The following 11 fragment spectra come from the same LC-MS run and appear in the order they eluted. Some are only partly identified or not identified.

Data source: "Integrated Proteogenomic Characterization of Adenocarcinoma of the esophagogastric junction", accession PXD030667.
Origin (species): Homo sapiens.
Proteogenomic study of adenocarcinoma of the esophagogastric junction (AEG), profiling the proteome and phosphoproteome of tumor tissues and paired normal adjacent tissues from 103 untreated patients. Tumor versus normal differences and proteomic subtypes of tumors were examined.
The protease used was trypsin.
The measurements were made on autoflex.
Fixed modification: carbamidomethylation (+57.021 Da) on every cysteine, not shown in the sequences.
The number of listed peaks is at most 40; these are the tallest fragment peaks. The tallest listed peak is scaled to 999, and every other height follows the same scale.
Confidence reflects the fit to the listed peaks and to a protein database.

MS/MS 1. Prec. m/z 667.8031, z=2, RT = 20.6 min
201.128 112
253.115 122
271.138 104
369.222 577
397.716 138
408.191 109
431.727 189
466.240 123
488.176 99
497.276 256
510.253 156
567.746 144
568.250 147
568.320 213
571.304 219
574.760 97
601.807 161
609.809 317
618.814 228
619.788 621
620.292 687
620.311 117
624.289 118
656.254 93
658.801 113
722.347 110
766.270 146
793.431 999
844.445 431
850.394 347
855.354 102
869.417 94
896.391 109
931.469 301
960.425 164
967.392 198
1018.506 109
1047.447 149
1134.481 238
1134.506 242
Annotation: 369.22 -> y3 +PPR; 497.28 -> y4 +Q; 568.32 -> y5 +A; 793.43 -> y7 +PQ; 960.43 -> y8 +S(ph); 1047.45 -> y9 +S; 1134.51 -> y10 +S; 567.75 -> y10²⁺; 624.29 -> y11²⁺ +L; 431.73 -> y8-H3PO4²⁺; 618.81 -> prec-H3PO4²⁺; 658.80 -> prec-H2O²⁺; 568.25 -> y10²⁺ M+1
Likeliest peptide: SLSSS(ph)PQAQPPR
Reliability: 99%
Molecular formula: C52H88N17O22P | Monoisotopic mass: 1333.6027 Da | Bonds covered: 8 of 11 | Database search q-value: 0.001 | Species: Homo sapiens

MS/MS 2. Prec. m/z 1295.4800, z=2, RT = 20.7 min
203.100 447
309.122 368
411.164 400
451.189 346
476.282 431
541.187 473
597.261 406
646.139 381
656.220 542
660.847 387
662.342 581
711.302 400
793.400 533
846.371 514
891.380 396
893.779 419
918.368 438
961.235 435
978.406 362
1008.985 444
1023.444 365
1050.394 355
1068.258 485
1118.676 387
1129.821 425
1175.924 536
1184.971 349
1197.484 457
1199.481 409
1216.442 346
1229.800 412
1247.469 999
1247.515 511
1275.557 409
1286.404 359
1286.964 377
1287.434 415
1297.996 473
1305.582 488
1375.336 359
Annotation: 476.28 -> y4; 662.34 -> y6 +GE
Likeliest peptide: NQSGATTS(ph)SGDTES(ph)EEGEGETTVR isolated at M+1
Reliability: 10%
Alternative assignments: NQSGATTSSGDT(ph)ES(ph)EEGEGETTVR isolated at M+1 - 10%; NQSGATTSS(ph)GDTES(ph)EEGEGETTVR isolated at M+1 - 10%; NQS(ph)GATTSSGDTES(ph)EEGEGETTVR isolated at M+1 - 5%; anything else - 65%
Same sequence; the site is what is uncertain.

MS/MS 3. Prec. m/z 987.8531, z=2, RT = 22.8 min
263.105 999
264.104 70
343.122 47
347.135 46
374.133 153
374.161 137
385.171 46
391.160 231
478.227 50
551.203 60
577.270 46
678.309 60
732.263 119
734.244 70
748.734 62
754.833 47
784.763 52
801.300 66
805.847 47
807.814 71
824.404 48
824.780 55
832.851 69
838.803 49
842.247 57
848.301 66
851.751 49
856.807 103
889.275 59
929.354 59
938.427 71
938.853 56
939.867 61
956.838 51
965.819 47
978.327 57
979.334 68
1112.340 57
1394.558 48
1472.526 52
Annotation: 263.11 -> y2 +PM(ox); 391.16 -> y3 +Q; 577.27 -> y5 +SV; 678.31 -> y6 +T; 732.26 -> b7; 856.81 -> b16²⁺; 374.13 -> y3-NH3; 734.24 -> b14-H2O²⁺; 807.81 -> b16-H3PO4²⁺; 848.30 -> b16-NH3²⁺; 938.85 -> prec-H3PO4²⁺; 979.33 -> prec-NH3²⁺
Likeliest peptide: YGGDSDHPS(ph)DGETSVQPM(ox)
Reliability: 75%
Alternative assignments: anything else - 25%

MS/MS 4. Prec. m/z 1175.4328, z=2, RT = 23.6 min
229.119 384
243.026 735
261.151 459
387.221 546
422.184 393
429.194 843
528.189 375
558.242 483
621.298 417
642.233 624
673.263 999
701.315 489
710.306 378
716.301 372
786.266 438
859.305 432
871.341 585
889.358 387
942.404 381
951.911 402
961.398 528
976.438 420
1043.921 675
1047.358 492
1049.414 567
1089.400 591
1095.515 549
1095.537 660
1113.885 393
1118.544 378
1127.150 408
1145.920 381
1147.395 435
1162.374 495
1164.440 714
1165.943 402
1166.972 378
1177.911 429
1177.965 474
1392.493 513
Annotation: 261.15 -> y2 +NK; 1147.40 -> y9; 429.19 -> b4; 558.24 -> b5 +E; 673.26 -> b6 +D; 1049.41 -> y9-H3PO4; 1164.44 -> y10-H3PO4; 871.34 -> b8-NH3
Likeliest peptide: AVEEEDSQAEDSDEDS(ph)LCNK
Reliability: 50%
Alternative assignments: AVEEEDSQAEDS(ph)DEDSLCNK - 35%; anything else - 15%
Same sequence; the site is what is uncertain.
Species: Homo sapiens

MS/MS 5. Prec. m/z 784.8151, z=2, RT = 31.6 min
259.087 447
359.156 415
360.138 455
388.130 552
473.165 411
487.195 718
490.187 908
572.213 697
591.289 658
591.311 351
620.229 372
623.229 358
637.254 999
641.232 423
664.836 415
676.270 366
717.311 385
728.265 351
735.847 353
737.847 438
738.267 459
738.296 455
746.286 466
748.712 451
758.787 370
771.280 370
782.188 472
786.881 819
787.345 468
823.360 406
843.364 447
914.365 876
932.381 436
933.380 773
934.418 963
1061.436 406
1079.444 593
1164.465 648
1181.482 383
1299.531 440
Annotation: 490.19 -> y4; 637.25 -> y5 +F; 823.36 -> y7 +SV; 1181.48 -> y11; 259.09 -> b2 +EE; 388.13 -> b3 +E; 572.21 -> b5 +PS; 746.29 -> b7 +SS; 932.38 -> b9 +SV; 1079.44 -> b10 +F; 473.17 -> y4-NH3; 620.23 -> y5-NH3; 1164.47 -> y11-NH3; 641.23 -> b6-H2O; 728.27 -> b7-H2O; 914.37 -> b9-H2O; 1061.44 -> b10-H2O; 360.14 -> a3; 359.16 -> int PSSS
Likeliest peptide: EEEPSSSSVFNQND
Reliability: 85%
Alternative assignments: anything else - 15%
Molecular formula: C63H93N17O30 | Monoisotopic mass: 1567.6274 Da | Bonds covered: 6 of 13 | Species: Homo sapiens

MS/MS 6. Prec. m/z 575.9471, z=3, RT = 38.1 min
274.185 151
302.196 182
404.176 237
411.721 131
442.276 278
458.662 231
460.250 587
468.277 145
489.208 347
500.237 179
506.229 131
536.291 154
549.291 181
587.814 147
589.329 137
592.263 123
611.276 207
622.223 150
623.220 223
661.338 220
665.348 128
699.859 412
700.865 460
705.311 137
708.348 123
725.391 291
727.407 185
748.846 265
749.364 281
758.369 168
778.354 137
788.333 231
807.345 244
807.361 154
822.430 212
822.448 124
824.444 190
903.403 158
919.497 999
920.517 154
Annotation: 442.28 -> y4; 725.39 -> y7 +EGP; 822.45 -> y8 +P; 411.72 -> y8²⁺; 919.50 -> y9 +P; 460.25 -> y9²⁺; 903.40 -> b8; 788.33 -> b7-H2O
Likeliest peptide: ALQTS(ph)PQPPEGPGLPR isolated at M+1
Reliability: 40%
Alternative assignments: ALQT(ph)SPQPPEGPGLPR isolated at M+1 - 5%; anything else - 55%
Same sequence; the site is what is uncertain.

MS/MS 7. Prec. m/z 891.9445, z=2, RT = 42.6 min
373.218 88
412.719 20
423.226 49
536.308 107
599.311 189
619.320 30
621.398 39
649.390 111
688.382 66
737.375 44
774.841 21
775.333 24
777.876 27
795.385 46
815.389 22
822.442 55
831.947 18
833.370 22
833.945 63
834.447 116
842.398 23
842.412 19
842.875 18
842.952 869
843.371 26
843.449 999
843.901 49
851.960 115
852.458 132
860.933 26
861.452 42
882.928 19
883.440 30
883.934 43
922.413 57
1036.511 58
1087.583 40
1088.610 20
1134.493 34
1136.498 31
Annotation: 373.22 -> y3 +PTR; 599.31 -> y5 +PE; 922.41 -> y7 +RS(ph); 1134.49 -> y9 +PD; 737.38 -> y12²⁺ +LLI; 423.23 -> b4; 536.31 -> b5 +L; 649.39 -> b6 +I; 412.72 -> y7-H3PO4²⁺; 1036.51 -> y9-H3PO4; 688.38 -> y12-H3PO4²⁺; 621.40 -> a6; 842.95 -> prec-H3PO4²⁺; 882.93 -> prec-H2O²⁺; 843.45 -> prec-H3PO4²⁺ M+1
Likeliest peptide: PPDLLIPDRS(ph)PEPTR
Reliability: 99%
Molecular formula: C75H124N21O27P | Monoisotopic mass: 1781.8713 Da | Bonds covered: 7 of 14 | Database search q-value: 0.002 | Species: Homo sapiens

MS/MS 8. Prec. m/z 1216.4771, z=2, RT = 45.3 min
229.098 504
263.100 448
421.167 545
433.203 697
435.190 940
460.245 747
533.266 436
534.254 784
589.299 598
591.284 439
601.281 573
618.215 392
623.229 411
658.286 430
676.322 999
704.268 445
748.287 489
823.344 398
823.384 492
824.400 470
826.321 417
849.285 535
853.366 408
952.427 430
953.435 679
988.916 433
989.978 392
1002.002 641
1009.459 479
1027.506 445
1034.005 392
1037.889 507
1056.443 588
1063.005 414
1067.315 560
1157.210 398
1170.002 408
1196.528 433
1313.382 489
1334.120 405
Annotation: 460.25 -> y4; 589.30 -> y5 +E; 676.32 -> y6 +S; 823.38 -> y7 +F; 952.43 -> y8 +E; 1009.46 -> y9 +G; 263.10 -> b2 +FD; 433.20 -> b4 +AV; 534.25 -> b5 +T; 591.28 -> b6 +G; 853.37 -> b8 +FD; 623.23 -> y11-H2O²⁺; 421.17 -> int TGFD
Likeliest peptide: FDAVTGFDSDNS(ph)SGEFSEANQK
Reliability: 35%
Alternative assignments: FDAVTGFDSDNSS(ph)GEFSEANQK - 30%; FDAVTGFDS(ph)DNSSGEFSEANQK - 30%
Same sequence; the site is what is uncertain.
Species: Homo sapiens

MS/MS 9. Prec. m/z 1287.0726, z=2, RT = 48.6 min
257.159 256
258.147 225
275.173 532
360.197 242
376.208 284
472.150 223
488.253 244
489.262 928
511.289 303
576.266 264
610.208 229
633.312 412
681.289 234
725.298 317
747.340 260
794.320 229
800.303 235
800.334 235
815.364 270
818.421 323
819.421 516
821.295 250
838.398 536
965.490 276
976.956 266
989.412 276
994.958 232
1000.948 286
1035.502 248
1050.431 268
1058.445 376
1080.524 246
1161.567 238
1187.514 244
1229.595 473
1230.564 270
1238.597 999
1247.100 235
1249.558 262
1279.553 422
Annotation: 275.17 -> y2 +QK; 489.26 -> y4 +DV; 818.42 -> y7 +SIE; 965.49 -> y8 +F; 257.16 -> y2-H2O; 258.15 -> y2-NH3; 838.40 -> b9-H3PO4
Likeliest peptide: S(ph)SALVSSHSDNESLGGFSIEDVQK
Reliability: 25%
Alternative assignments: SSALVSSHS(ph)DNESLGGFSIEDVQK - 10%; SSALVSSHSDNES(ph)LGGFSIEDVQK - 10%; SSALVSS(ph)HSDNESLGGFSIEDVQK - 5%; anything else - 50%
Same sequence; the site is what is uncertain.

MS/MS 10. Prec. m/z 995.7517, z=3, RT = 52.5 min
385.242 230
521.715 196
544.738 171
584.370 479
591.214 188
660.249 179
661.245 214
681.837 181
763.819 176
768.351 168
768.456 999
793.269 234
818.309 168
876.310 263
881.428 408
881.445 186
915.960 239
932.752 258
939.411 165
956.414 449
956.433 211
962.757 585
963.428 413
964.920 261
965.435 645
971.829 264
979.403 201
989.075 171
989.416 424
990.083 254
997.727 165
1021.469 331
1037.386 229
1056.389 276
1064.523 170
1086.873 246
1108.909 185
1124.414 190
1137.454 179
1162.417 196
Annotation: 584.37 -> y6; 768.46 -> y8 +PS; 681.84 -> y14²⁺; 881.43 -> y18²⁺; 964.92 -> y19²⁺ +S(ph); 1021.47 -> y20²⁺ +I; 591.21 -> b5; 956.41 -> y19-NH3²⁺; 1064.52 -> y22-H3PO4²⁺; 989.08 -> prec-H2O³⁺; 989.42 -> prec-H2O³⁺ M+1
Likeliest peptide: M(ox)QNNSS(ph)PSIS(ph)PNTSFTSDGSPSPLGGIK isolated at M+2
Reliability: 30%
Alternative assignments: M(ox)QNNSS(ph)PSISPNTSFTSDGS(ph)PSPLGGIK isolated at M+2 - 30%; M(ox)QNNSS(ph)PSISPNTSFTS(ph)DGSPSPLGGIK isolated at M+2 - 5%; anything else - 35%
Same sequence; the site is what is uncertain.

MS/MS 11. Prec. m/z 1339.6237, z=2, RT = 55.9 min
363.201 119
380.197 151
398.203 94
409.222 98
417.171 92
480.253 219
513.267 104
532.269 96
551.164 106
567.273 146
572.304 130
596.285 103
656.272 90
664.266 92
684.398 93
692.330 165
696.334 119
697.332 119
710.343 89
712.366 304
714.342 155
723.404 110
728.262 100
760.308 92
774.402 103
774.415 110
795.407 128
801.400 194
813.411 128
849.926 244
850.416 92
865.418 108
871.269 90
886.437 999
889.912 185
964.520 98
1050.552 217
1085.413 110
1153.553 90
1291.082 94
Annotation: 409.22 -> y3 +FSR; 480.25 -> y4 +A; 692.33 -> y6 +PD; 886.44 -> y8 +PP; 801.40 -> y15²⁺; 849.93 -> y16²⁺ +P; 567.27 -> b6-H3PO4; 714.34 -> b7-H3PO4; 363.20 -> int PAPP
Likeliest peptide: TS(ph)PIADFPAPPPYSAVTPPPDAFSR
Reliability: 65%
Alternative assignments: T(ph)SPIADFPAPPPYSAVTPPPDAFSR - 10%; TSPIADFPAPPPYSAVT(ph)PPPDAFSR - 10%; anything else - 15%
Same sequence; the site is what is uncertain.
Species: Homo sapiens